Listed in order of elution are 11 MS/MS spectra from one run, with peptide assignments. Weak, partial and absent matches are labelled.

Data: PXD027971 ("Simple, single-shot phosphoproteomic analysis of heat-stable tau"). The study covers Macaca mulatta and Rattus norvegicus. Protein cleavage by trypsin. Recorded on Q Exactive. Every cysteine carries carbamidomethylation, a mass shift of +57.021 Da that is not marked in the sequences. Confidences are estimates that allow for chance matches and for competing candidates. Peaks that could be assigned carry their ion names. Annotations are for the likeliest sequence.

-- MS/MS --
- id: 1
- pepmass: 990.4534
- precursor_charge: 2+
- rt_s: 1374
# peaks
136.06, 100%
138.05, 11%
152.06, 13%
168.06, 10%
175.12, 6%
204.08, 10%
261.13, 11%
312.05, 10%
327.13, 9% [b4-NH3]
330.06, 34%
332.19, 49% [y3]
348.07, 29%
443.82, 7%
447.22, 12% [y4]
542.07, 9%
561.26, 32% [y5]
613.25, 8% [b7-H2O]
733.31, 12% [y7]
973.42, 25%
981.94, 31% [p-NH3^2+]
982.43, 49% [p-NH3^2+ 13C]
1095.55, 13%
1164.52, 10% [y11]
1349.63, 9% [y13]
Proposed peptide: QSAGATN[Deamidated]GKDKTSGDNDGQK (confidence 0.45); or QSAGATNGKDKTSGDNDGQK with an M+1 precursor (confidence 0.40)
Deamidation and a 13C precursor both add about 1 Da.

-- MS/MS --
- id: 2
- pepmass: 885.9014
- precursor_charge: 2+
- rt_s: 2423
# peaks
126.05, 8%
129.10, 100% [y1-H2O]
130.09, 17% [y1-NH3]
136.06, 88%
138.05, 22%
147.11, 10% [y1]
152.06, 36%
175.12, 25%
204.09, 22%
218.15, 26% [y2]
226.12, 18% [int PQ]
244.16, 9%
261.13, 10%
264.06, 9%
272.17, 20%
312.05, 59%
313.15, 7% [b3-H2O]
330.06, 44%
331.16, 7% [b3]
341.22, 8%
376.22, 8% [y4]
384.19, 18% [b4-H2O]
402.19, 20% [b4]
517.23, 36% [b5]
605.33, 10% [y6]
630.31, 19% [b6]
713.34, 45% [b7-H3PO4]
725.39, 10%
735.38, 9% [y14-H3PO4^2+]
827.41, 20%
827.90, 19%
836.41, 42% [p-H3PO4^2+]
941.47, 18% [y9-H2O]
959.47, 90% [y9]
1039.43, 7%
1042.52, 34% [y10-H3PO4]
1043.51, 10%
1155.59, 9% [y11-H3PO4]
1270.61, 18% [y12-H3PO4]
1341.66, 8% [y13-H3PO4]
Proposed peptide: SDKADLT[Phospho]PQETQGTAK with an M+1 precursor (confidence 0.99)
Chemical formula: C69H117N20O32P
Residues the ladder does not order: S1-K3, P8-E10, T11-Q12, G13-T14

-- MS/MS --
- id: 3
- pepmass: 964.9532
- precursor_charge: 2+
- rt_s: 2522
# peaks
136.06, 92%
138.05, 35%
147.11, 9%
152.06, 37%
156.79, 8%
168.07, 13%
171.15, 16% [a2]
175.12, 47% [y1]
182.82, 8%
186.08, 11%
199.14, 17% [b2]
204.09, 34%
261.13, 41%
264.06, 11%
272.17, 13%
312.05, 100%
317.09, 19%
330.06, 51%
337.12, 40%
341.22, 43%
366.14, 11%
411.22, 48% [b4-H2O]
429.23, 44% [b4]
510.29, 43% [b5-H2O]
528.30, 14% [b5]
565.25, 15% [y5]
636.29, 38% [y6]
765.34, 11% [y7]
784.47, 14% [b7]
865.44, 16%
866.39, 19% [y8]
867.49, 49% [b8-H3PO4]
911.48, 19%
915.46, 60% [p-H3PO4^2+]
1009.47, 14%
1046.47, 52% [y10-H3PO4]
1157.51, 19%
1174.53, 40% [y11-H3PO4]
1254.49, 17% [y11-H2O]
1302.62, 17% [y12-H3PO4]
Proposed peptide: VVETVKQT[Phospho]PTEASSSER with an M+1 precursor (confidence 0.85); or VVETVKQTPT[Phospho]EASSSER with an M+1 precursor (confidence 0.10)
The doubt is over which residue is modified.
Chemical formula: C76H131N22O34P
Residues the ladder does not order: E3-T4, K6-Q7, T8-P9, S13-E16

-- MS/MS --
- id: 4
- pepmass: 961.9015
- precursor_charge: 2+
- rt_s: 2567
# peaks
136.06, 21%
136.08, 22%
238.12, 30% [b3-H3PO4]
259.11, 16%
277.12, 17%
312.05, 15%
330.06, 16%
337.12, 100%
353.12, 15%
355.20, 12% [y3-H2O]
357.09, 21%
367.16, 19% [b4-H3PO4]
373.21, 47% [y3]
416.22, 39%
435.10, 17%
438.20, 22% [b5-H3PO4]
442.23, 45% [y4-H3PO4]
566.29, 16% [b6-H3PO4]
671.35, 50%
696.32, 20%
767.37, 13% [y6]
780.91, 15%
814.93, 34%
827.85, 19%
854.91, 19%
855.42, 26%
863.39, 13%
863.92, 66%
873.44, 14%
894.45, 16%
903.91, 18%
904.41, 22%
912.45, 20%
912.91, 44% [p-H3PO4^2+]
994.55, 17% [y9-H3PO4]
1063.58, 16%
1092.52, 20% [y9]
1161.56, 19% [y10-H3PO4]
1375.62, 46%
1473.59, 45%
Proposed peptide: S[Phospho]PAEAKS[Phospho]PVEVKS[Phospho]PEK (confidence 0.98)
Chemical formula: C73H126N19O35P3
Precursor error: +0.4 ppm
Residues the ladder does not order: S1-S7, P8-E10, V11-S13, P14-K16

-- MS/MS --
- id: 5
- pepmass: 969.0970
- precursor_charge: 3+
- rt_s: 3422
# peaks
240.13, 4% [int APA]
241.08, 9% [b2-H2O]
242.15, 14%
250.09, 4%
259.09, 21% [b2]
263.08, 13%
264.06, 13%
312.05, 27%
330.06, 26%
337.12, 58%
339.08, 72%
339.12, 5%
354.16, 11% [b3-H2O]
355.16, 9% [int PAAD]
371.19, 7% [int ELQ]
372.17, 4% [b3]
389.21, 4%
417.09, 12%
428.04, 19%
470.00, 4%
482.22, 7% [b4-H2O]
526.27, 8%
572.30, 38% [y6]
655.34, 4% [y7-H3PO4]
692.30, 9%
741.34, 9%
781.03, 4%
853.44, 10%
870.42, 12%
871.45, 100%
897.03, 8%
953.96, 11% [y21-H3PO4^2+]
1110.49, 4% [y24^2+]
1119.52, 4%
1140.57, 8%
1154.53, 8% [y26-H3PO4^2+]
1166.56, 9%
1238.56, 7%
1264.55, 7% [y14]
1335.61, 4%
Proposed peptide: EELQAN[Deamidated]GSAPAADKEEPASGGAAT[Phospho]PAAADK (confidence 0.80); or EELQANGSAPAADKEEPASGGAAT[Phospho]PAAADK with an M+1 precursor (confidence 0.10)
Deamidation and a 13C precursor both add about 1 Da.

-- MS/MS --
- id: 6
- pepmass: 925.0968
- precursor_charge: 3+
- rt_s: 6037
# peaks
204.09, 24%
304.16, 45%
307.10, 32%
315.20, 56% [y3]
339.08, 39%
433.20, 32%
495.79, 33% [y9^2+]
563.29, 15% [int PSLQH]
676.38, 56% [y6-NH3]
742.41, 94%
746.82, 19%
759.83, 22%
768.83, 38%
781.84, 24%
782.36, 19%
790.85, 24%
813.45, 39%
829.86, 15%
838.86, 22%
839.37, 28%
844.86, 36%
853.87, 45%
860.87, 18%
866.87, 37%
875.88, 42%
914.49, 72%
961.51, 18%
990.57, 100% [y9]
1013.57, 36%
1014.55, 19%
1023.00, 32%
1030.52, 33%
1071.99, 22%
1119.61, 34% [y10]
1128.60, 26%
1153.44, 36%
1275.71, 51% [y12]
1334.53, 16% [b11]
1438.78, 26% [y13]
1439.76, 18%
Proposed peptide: KTTDADETQTY[Phospho]YGVEPSLQHLPAK with an M+1 precursor (confidence 0.25); or KT[Phospho]TDADETQTYYGVEPSLQHLPAK with an M+1 precursor (confidence 0.15); or KTT[Phospho]DADETQTYYGVEPSLQHLPAK with an M+1 precursor (confidence 0.10); or KTTDADET[Phospho]QTYYGVEPSLQHLPAK with an M+1 precursor (confidence 0.05); or none of these (confidence 0.45)
The doubt is over which residue is modified.

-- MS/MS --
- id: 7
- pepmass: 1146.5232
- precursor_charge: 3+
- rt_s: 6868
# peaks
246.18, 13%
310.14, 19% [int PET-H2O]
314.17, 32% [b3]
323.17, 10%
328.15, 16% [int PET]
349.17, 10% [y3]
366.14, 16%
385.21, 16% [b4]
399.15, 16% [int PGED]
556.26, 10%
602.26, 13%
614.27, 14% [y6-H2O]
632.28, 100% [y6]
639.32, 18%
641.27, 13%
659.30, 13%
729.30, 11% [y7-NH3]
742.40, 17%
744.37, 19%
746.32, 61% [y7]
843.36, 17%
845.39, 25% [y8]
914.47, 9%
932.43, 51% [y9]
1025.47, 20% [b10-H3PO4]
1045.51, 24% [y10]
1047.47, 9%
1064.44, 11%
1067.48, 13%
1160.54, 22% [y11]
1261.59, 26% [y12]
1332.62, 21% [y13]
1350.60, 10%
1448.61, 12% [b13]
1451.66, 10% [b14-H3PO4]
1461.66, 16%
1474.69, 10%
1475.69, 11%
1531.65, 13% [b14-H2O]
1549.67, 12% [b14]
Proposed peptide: AELAPETTET[Phospho]PVETPETVQATDLSVNPGEDSK with an M+2 precursor (confidence 0.45); or AELAPETTET[Phospho]PVETPETVQ[Deamidated]ATDLSVNPGEDSK with an M+1 precursor (confidence 0.15); or AELAPETT[Phospho]ETPVETPETVQATDLSVNPGEDSK with an M+2 precursor (confidence 0.10); or AELAPET[Phospho]TETPVETPETVQATDLSVNPGEDSK with an M+2 precursor (confidence 0.10); or none of these (confidence 0.20)

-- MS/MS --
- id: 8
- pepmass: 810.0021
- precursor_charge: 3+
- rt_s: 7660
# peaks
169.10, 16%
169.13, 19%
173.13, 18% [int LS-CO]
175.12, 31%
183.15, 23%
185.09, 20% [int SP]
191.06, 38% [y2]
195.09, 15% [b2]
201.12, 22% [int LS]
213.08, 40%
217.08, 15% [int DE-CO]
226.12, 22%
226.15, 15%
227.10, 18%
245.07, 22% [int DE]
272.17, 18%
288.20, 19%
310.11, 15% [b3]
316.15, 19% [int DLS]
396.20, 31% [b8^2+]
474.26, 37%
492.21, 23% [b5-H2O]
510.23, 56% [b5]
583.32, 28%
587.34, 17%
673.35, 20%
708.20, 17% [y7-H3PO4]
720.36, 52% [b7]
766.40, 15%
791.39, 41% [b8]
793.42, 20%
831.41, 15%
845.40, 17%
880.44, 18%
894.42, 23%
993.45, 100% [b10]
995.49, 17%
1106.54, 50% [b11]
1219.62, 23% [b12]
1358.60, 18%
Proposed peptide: GHDLSPLASDILTNTSGS[Phospho]M[Oxidation]DEGD (confidence 0.40); or GHDLSPLASDILTNTS[Phospho]GSM[Oxidation]DEGD (confidence 0.25); or GHDLSPLASDILTNT[Phospho]SGSM[Oxidation]DEGD (confidence 0.15); or GHDLSPLASDILT[Phospho]NTSGSM[Oxidation]DEGD (confidence 0.10)
The doubt is over which residue is modified.

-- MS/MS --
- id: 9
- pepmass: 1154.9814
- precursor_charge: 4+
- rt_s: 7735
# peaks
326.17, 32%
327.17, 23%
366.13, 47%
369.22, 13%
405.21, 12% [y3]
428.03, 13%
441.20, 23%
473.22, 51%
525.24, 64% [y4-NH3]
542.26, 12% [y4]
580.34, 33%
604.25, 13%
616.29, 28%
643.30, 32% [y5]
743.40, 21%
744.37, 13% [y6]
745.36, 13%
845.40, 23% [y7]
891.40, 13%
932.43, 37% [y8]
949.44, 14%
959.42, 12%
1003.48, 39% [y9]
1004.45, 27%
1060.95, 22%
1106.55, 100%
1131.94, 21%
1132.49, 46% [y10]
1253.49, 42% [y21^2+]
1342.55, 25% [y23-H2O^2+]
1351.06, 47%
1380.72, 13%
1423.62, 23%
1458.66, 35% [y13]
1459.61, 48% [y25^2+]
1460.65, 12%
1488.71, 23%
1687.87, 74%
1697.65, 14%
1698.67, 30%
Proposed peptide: EISS[Phospho]PSS[Phospho]PVKVEVTVTDPVLES[Phospho]M[Oxidation]SEDCPTQEASTTTHTER (confidence 0.30); or EISSPS[Phospho]S[Phospho]PVKVEVTVTDPVLES[Phospho]M[Oxidation]SEDCPTQEASTTTHTER (confidence 0.10); or EIS[Phospho]SPSS[Phospho]PVKVEVTVTDPVLES[Phospho]M[Oxidation]SEDCPTQEASTTTHTER (confidence 0.05); or EISS[Phospho]PSS[Phospho]PVKVEVT[Phospho]VTDPVLESM[Oxidation]SEDCPTQEASTTTHTER (confidence 0.05); or none of these (confidence 0.50)
The doubt is over which residue is modified.

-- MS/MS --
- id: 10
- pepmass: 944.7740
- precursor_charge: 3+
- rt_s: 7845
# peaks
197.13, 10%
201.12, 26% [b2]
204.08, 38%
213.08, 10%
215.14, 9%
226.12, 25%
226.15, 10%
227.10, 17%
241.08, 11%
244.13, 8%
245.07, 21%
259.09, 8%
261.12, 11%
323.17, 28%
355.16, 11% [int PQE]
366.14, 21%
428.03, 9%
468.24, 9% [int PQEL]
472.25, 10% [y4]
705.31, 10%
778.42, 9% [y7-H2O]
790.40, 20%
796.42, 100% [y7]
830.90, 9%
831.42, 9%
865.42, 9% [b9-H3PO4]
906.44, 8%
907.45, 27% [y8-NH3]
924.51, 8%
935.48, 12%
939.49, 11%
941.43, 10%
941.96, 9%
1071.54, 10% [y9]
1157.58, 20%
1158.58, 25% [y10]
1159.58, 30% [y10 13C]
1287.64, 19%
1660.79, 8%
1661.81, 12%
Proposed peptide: LSAS[Phospho]PQELGKPY[Phospho]LESFQPNLHSTK with an M+1 precursor (confidence 0.70); or LS[Phospho]AS[Phospho]PQELGKPYLESFQPNLHSTK with an M+1 precursor (confidence 0.15); or none of these (confidence 0.15)
The doubt is over which residue is modified.

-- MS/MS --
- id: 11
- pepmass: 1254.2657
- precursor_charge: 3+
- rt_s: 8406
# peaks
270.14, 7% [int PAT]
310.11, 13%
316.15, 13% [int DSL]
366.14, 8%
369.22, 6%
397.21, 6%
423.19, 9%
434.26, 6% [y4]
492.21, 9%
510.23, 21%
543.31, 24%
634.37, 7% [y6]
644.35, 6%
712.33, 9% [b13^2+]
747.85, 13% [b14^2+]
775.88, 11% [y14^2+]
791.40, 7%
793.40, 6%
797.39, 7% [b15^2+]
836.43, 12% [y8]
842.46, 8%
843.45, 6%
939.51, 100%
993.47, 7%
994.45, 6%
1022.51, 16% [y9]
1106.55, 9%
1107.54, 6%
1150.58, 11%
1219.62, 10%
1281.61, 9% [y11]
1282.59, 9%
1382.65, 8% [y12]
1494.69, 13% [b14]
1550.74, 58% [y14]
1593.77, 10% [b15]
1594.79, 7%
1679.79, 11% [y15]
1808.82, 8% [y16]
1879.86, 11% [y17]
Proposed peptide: VVISASTET[Phospho]PTKEAVSTVAEEPATMQWSDSLSTVK with an M+1 precursor (confidence 0.40); or VVIS[Phospho]ASTETPTKEAVSTVAEEPATMQWSDSLSTVK with an M+1 precursor (confidence 0.20); or VVISAS[Phospho]TETPTKEAVSTVAEEPATMQWSDSLSTVK with an M+1 precursor (confidence 0.15); or VVISAST[Phospho]ETPTKEAVSTVAEEPATMQWSDSLSTVK with an M+1 precursor (confidence 0.05); or none of these (confidence 0.20)
The doubt is over which residue is modified.